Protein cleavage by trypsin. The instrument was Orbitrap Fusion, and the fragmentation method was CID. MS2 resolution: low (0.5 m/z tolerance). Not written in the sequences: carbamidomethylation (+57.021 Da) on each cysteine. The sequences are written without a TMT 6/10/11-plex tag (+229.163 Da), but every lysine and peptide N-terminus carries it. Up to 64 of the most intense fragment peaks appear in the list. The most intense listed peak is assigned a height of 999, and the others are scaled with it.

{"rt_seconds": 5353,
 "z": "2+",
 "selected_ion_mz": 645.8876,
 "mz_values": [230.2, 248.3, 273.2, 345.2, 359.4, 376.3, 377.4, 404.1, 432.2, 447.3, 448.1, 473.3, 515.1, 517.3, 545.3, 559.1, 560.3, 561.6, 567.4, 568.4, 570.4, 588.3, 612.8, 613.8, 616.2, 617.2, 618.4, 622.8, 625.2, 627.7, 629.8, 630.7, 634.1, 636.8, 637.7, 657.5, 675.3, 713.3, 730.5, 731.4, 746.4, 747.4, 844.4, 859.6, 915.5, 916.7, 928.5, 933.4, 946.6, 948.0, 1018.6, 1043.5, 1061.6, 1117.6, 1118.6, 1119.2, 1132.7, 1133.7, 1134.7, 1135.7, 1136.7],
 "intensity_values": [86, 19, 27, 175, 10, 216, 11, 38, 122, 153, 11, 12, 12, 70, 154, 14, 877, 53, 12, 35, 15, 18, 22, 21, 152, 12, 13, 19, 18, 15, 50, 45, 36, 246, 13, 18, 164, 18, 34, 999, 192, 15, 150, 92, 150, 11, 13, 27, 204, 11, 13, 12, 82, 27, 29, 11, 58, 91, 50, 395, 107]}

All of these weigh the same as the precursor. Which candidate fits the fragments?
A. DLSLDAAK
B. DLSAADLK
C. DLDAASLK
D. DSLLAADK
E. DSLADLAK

E. For the b and y ions, the match counts are 9 for A, 9 for B, 6 for C, 9 for D and 15 for E.

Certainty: 99%
Fragment ions: y1 376.3, y2 447.3, y3 560.3, y4 675.3, y5 746.4, y6 859.6, y7 946.6, b1 345.2, b2 432.2, b3 545.3, b4 616.2, b5 731.4, b6 844.4, b7 915.5, a2 404.1, a3 517.3, p-H2O++ 636.8, y1 isotope 377.4, y2 isotope 448.1, b4 isotope 617.2, y5 isotope 747.4